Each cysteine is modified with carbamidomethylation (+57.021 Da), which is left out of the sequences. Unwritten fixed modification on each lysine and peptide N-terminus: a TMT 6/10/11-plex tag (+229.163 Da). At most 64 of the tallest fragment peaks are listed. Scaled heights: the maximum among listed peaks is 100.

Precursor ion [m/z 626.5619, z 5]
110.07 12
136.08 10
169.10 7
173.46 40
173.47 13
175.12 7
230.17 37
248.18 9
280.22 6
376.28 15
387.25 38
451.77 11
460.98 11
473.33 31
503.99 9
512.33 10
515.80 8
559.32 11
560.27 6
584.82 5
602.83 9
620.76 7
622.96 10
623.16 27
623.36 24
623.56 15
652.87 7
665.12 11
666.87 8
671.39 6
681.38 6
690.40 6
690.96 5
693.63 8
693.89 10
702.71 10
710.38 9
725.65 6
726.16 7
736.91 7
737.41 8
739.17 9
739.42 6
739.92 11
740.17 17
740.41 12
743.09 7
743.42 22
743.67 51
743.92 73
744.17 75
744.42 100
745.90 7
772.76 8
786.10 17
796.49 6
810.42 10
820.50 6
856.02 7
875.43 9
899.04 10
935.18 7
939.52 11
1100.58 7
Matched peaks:
- y1 +K, 376.28
- y2 +P, 473.33
- y7^2+, 512.33
- y8^2+ +K, 690.96
- y8^3+, 460.98
- y9^3+ +E, 503.99
- y12^2+ +SAE, 899.04
- y14^3+ +SQ, 671.39
- y16^3+ +QS, 743.09
- y17^3+ +E, 786.10
- b3^2+ +KAD, 387.25
- b4^2+ +E, 451.77
- b5^2+ +Q, 515.80
- b6^2+ +S, 559.32
- b7^2+ +S, 602.83
- b8^2+ +Q, 666.87
- b9^2+ +S, 710.38
- b10^2+ +A, 745.90
- b11^2+ +E, 810.42
- b13^3+ +EK, 702.71
- b15^3+ +PL, 772.76
- y5-17, 796.49
- precursor-18^5+, 622.96
- precursor-17^5+, 623.16
- cleaved tag, 230.17
- precursor-17^5+ M+1, 623.36
- precursor-17^5+ M+2, 623.56
Potential peptides: {"KADEQSSQSAEEKPLPSRPK": "99%"}
Mods: only the fixed ones | Elemental formula: C124[13C]16H234N32[15N]4O43 | Calculated mass: 3127.7649 Da | Precursor mass error: +2.6 ppm | Backbone bonds with an ion: 14 of 19 | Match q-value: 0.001 | Protein's organism: Chaetomium thermophilum | Observed mass: 3127.773 Da | Stretches of unproven order: K1-D3, P14-L15, P16-R18

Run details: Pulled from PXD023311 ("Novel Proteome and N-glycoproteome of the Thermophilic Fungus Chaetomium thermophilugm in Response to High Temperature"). The sample derives from Thermochaetoides thermophila. Experimental condition: strain: CGMCC 3.17990; material: mycelium; medium: CCM medium; time: 3 days growth; temperature: 30, 50 and 55 °C mixed in one TMT set; fraction: 3. Cleaved with trypsin. Acquisition details: instrument Q Exactive Plus, fragmentation HCD.